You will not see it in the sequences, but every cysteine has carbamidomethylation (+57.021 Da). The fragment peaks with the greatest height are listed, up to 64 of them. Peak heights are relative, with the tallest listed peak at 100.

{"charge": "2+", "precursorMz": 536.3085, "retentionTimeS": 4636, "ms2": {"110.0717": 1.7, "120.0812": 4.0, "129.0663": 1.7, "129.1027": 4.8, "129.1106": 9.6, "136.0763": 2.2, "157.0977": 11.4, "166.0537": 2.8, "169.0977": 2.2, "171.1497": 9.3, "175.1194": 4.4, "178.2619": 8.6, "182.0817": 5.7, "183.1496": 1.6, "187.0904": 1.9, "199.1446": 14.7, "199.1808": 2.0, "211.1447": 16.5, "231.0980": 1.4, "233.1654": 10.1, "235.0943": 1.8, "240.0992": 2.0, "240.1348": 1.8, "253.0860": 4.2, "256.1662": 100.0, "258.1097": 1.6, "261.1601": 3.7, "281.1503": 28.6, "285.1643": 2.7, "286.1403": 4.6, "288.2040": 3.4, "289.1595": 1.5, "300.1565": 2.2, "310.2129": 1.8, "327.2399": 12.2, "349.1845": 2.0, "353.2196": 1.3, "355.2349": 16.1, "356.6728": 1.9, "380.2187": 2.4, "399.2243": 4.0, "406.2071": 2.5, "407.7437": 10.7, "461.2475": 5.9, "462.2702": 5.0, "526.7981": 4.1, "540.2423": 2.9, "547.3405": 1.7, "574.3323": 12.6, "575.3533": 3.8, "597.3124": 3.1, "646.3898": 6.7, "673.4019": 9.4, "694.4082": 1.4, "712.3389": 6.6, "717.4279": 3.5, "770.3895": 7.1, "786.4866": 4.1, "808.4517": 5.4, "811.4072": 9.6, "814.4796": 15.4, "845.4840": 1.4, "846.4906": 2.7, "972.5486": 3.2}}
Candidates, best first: {"VGELVIAQSR": 0.90}
Chemical formula: C46H82N14O15
Error: -5.6 ppm
Share of listed intensity explained: 14%
Protein match: Chemotaxis protein CheA (RHE_CH03522, Q2K4F8)
Position in protein: 311-320
Precursor neutral mass: 1070.602 Da
Residues the ladder does not order: A7-S9
Ion assignments: 129.1027 a2, 157.0977 b2, 175.1194 y1, 286.1403 b3, 399.2243 b4, 461.2475 y4, 574.3323 y5, 673.4019 y6, 786.4866 y7, 972.5486 y9

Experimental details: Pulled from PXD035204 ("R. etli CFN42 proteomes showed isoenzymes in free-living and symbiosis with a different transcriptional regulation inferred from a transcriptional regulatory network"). This one is from Rhizobium etli CFN 42. The sample: strain: CFN42; material: free-living cells; setting: free-living culture; time: 6 h growth; medium: minimal medium with ammonium chloride and succinate. Proteins were cut into peptides with trypsin. Instrument: LTQ (fragmentation by HCD).